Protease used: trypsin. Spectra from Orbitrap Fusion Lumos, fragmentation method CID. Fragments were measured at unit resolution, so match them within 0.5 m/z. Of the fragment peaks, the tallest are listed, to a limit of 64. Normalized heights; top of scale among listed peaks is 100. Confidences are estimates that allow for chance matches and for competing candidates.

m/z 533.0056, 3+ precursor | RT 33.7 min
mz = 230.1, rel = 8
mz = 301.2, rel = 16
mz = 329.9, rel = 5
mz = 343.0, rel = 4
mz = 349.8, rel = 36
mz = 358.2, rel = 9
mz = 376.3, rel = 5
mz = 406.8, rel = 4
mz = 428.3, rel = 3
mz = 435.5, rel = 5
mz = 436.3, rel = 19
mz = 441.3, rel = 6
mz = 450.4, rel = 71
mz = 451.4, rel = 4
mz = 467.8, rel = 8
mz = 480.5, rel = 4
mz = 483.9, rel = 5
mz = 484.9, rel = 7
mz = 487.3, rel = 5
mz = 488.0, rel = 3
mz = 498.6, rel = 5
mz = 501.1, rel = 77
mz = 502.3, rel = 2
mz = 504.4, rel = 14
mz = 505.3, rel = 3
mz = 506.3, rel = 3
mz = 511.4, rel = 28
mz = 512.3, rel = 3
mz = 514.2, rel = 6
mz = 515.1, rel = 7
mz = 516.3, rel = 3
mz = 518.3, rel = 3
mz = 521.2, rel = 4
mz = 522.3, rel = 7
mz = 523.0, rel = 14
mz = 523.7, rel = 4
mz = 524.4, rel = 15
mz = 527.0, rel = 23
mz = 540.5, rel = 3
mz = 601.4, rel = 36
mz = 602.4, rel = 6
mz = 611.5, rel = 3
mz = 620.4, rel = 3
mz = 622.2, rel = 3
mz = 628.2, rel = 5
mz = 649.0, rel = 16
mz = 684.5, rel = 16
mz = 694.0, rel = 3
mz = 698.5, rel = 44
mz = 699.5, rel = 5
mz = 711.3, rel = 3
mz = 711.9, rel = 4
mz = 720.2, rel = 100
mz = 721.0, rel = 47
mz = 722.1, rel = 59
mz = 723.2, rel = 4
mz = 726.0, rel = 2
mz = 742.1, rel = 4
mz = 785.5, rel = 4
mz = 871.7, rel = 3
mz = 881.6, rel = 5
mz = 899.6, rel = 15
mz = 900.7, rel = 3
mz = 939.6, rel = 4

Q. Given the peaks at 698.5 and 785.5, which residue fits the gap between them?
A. Between the peaks lies a gap of 87.0, matching serine (S), for which the residue mass is 87.0.

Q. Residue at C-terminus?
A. K = lysine.

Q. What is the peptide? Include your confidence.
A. (tmt)-AK(tmt)GPSPPGAK(tmt)
How sure: confident

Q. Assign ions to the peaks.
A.
b1 301.2
y5++ 349.8
y1-H2O or b3++ 358.2
y1 376.3
b5++ 450.4
y3 504.4
y3 isotope 505.3
precursor-H2O+++ 527.0
y4 601.4
b9++ 611.5
y9++ 649.0
y5 698.5
y5 isotope 699.5
y6 785.5
b5-H2O 881.6
b5 899.6
b5 isotope 900.7
y8 939.6

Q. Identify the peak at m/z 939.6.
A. The peak at m/z 939.6 belongs to y8, i.e. the last 8 residues (GPSPPGAK), charge 1+.

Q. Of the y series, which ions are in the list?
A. y1, y3, y4, y5, y6, y8 and y9.

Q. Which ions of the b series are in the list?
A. b1, b5 and b9.